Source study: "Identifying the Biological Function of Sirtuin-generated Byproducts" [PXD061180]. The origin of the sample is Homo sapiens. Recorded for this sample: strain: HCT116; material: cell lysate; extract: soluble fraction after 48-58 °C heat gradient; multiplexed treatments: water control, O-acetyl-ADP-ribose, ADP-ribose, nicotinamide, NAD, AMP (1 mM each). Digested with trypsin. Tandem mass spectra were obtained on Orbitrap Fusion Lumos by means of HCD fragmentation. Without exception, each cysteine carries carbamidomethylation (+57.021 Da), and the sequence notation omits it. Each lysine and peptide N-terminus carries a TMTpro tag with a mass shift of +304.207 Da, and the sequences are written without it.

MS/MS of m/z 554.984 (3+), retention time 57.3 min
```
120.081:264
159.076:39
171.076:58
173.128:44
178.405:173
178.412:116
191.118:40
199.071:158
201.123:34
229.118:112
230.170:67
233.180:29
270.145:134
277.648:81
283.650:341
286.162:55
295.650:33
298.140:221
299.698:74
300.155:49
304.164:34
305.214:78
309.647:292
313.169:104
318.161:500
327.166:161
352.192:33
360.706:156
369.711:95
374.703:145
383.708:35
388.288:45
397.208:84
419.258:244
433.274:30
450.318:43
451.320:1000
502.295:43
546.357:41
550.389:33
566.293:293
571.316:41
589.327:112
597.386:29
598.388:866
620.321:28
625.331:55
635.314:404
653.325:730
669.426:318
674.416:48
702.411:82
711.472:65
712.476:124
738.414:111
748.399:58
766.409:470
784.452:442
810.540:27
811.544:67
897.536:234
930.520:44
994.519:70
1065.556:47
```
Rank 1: NM[+15.9949]SIIDAFK (prob. 0.99)
Mods: oxidation on M2
Molecular formula: C62[13C]14H125N13[15N]4O21S
Calculated monoisotopic mass: 1661.9308 Da
Taxon: Homo sapiens
Measured neutral mass: 1661.930 Da
Residues the ladder does not order: none
Ion assignments:
```
120.081:264 imm. F
159.076:39 unassigned
171.076:58 unassigned
173.128:44 internal SI-CO
178.405:173 unassigned
178.412:116 unassigned
191.118:40 unassigned
199.071:158 unassigned
201.123:34 internal SI
229.118:112 internal ID
230.170:67 unassigned
233.180:29 unassigned
270.145:134 unassigned
277.648:81 unassigned
283.650:341 unassigned
286.162:55 unassigned
295.650:33 unassigned
298.140:221 unassigned
299.698:74 y2^2
300.155:49 internal IDA
304.164:34 unassigned
305.214:78 whole tag
309.647:292 unassigned
313.169:104 unassigned
318.161:500 unassigned
327.166:161 unassigned
352.192:33 unassigned
360.706:156 unassigned
369.711:95 unassigned
374.703:145 unassigned
383.708:35 unassigned
388.288:45 unassigned
397.208:84 unassigned
419.258:244 b1
433.274:30 unassigned
450.318:43 unassigned
451.320:1000 y1
502.295:43 b2-CH4SO
546.357:41 unassigned
550.389:33 unassigned
566.293:293 b2
571.316:41 unassigned
589.327:112 b3-CH4SO
597.386:29 unassigned
598.388:866 y2
620.321:28 unassigned
625.331:55 a3
635.314:404 b3-H2O
653.325:730 b3
669.426:318 y3
674.416:48 unassigned
702.411:82 b4-CH4SO
711.472:65 unassigned
712.476:124 unassigned
738.414:111 a4
748.399:58 b4-H2O
766.409:470 b4
784.452:442 y4
810.540:27 unassigned
811.544:67 unassigned
897.536:234 y5
930.520:44 b6-CH4SO
994.519:70 b6
1065.556:47 b7
```